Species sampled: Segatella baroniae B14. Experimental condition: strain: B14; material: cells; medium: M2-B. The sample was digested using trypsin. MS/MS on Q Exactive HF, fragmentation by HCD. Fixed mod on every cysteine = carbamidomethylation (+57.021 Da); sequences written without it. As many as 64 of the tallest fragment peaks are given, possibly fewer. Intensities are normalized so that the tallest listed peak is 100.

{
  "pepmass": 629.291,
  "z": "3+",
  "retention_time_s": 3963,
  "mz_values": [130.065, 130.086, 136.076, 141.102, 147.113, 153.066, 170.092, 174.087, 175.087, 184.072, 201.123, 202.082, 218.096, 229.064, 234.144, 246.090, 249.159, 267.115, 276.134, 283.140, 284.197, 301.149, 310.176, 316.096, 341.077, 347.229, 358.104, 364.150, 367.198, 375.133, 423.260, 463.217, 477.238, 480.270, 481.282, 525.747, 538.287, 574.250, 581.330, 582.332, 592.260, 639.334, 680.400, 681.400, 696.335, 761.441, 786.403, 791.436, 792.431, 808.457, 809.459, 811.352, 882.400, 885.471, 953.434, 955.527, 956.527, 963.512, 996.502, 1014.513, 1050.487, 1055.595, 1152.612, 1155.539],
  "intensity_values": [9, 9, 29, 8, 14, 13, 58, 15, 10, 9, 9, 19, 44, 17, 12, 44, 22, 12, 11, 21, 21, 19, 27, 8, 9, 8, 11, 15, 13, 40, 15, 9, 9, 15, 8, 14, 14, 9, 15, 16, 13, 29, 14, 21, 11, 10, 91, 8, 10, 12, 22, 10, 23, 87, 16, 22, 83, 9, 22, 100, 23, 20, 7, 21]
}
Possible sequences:
1. YIDNAGTTPAADTDWFK (90%)
Mods: none
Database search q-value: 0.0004
Source protein: TonB-dependent outer membrane receptor (PBR_2400, D8DUK7)
Species: Segatella baroniae
Precursor neutral mass: 1884.851 Da
What each peak is: y1-NH3+ (130.086) | imm(Y) (136.076) | y1+ (147.113) | a2+ (249.159) | y9++ (525.747) | y5+ (696.335) | y6+ (811.352) | y7+ (882.400) | y8+ (953.434) | y9+ (1050.487)
Probably co-isolated: NSVFQVTLGYK [z=2] - b2+ (202.082) | b3+ (301.149) | y2+ (310.176) | y3+ (367.198) | y5+ (581.330) | y6+ (680.400) | y7+ (808.457) | y8+ (955.527)